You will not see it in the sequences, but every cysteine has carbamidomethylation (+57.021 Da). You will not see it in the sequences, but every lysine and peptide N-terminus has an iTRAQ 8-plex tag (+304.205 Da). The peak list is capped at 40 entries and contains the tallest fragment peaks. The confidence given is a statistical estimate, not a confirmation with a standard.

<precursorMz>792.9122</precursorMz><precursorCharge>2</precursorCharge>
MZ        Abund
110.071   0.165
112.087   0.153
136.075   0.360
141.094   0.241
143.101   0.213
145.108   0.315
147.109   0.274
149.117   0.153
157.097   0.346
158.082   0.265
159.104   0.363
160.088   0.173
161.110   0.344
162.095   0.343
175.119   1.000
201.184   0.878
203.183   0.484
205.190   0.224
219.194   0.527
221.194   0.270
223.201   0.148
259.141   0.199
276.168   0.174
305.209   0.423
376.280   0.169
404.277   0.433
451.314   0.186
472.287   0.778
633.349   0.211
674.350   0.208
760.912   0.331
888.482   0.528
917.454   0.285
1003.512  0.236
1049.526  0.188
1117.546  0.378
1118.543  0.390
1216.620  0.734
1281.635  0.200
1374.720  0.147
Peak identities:
* 175.119 = y1
* 276.168 = y2
* 404.277 = b1
* 633.349 = b3
* 1049.526 = b7
* 259.141 = y2-NH3
* 472.287 = y4-CH4SO
* 888.482 = y8-CH4SO
* 1117.546 = y10-CH4SO
* 376.280 = a1
* 760.912 = p-CH4SO 2+
* 112.087 = imm. R-NH3
* 305.209 = whole tag
* 1118.543 = y10-CH4SO isotope
Interpretation: VNDTISDM[Oxidation]LTR 99%
Mods: oxidation on M8
Calculated mass: 1583.8132 Da
Precursor error: -2.1 ppm
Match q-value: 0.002
Taxon: Phaeodactylum tricornutum
Residues the ladder does not order: N2-D3, T4-D7, M8-L9

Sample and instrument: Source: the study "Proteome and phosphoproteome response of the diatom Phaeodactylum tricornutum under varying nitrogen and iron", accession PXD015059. Organism of origin: Phaeodactylum tricornutum. Digestion was done with trypsin. Note that the instrument was LTQ Orbitrap Velos.